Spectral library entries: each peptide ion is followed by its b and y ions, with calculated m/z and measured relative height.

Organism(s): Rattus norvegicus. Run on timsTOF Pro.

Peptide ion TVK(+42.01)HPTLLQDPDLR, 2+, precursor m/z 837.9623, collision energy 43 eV
288.203 30 y2+
371.229 30 b3+
500.283 100 y4+
508.288 45 b4+
615.310 13 y5+
706.388 3 b6+
743.368 21 y6+
819.472 33 b7+
856.452 14 y7+
932.556 9 b8+
969.536 23 y8+
1060.615 13 b9+
1070.584 21 y9+
1167.637 38 y10+
1175.642 24 b10+
1304.696 20 y11+
1387.722 9 b12+

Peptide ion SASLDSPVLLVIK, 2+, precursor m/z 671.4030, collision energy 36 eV
359.265 40 y3+
684.502 65 y6+
781.555 33 y7+
868.587 100 y8+
983.614 10 y9+
1082.609 52 b11+
1096.698 23 y10+

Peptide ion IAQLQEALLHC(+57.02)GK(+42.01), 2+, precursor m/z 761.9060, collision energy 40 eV
313.187 17 b3+
406.175 42 y3+
426.271 32 b4+
543.234 29 y4+
554.330 39 b5+
656.318 100 y5+
683.372 28 b6+
754.409 48 b7+
769.403 44 y6+
840.440 32 y7+
867.493 32 b8+
969.482 54 y8+
1097.541 31 y9+
1210.625 16 y10+
1338.683 18 y11+
1409.721 29 y12+

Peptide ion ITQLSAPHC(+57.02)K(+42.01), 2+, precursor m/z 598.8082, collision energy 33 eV
343.198 22 b3+
349.154 24 y2+
456.282 17 b4+
486.213 30 y3+
543.314 20 b5+
583.266 100 y4+
654.303 38 y5+
711.404 30 b7+
741.335 90 y6+
854.419 67 y7+
982.477 27 y8+
1083.525 30 y9+

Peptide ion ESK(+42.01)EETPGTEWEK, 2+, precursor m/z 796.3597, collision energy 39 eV
276.155 69 y2+
387.187 100 b3+
462.235 44 y3+
516.230 52 b4+
591.277 65 y4+
645.273 27 b5+
692.325 90 y5+
746.320 57 b6+
749.346 60 y6+
846.399 56 y7+
947.447 47 y8+
1076.490 40 y9+
1130.485 44 b10+
1205.532 49 y10+

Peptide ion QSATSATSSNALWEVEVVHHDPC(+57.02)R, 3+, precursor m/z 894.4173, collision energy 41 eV
287.135 33 b3+
432.202 22 y3+
475.215 45 b5+
510.246 13 y8++
547.229 43 y4+
684.288 14 y5+
688.822 49 y11++
781.862 39 y12++
821.347 34 y6+
821.364 15 b9+
873.923 12 y14++
974.460 21 y16++
1017.976 28 y17++
1019.484 38 y8+
1068.500 100 y18++
1104.019 46 y19++
1147.535 37 y20++
1148.527 49 y9+
1174.051 48 b22++
1198.058 26 y21++
1233.577 40 y22++
1305.607 44 b13+

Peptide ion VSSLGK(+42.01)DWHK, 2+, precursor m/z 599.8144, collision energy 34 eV
274.140 10 b3+
284.172 13 y2+
387.224 10 b4+
444.245 2 b5+
470.251 39 y3+
585.278 35 y4+
614.351 7 b6+
729.378 25 b7+
755.383 31 y5+
812.405 100 y6+
915.457 12 b8+
925.489 61 y7+
1012.521 36 y8+
1052.516 8 b9+
1099.553 22 y9+

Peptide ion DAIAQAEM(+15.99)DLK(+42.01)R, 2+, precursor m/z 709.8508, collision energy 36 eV
300.155 100 b3+
345.224 17 y2+
371.193 65 b4+
458.309 66 y3+
499.251 39 b5+
570.288 40 b6+
573.336 37 y4+
720.371 54 y5+
846.366 33 b8+
849.413 57 y6+
920.451 51 y7+
961.393 24 b9+
1048.509 40 y8+
1074.477 6 b10+
1119.546 43 y9+

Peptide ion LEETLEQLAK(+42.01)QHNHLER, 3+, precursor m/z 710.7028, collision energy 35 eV
372.177 30 b3+
473.224 41 b4+
552.289 85 y8++
554.305 55 y4+
586.308 59 b5+
644.349 11 y10++
668.347 21 y5+
708.379 64 y11++
715.351 76 b6+
772.900 73 y12++
805.406 92 y6+
829.442 79 y13++
879.966 67 y14++
944.487 100 y15++
1009.008 53 y16++
1103.570 52 y8+

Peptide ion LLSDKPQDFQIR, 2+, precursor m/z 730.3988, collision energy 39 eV
227.175 82 b2+
416.262 98 y3+
429.234 9 b4+
557.329 58 b5+
563.330 61 y4+
678.357 49 y5+
782.441 32 b7+
806.416 12 y6+
897.468 37 b8+
903.468 100 y7+
1031.563 59 y8+
1146.590 77 y9+
1172.595 35 b10+
1233.622 32 y10+

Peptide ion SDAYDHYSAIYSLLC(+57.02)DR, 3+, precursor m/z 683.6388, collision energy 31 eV
450.177 92 y3+
563.261 41 y4+
643.770 83 b11++
676.345 33 y5+
687.286 97 b12++
743.828 52 b13++
763.377 100 y6+
926.440 32 y7+
1010.385 41 b9+

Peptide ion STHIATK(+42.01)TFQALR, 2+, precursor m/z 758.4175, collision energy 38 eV
326.146 88 b3+
359.240 52 y3+
439.230 82 b4+
487.299 31 y4+
510.267 61 b5+
611.315 96 b6+
634.367 73 y5+
735.415 51 y6+
882.468 65 b8+
905.520 46 y7+
1006.568 62 y8+
1029.536 100 b9+
1077.605 72 y9+
1190.689 81 y10+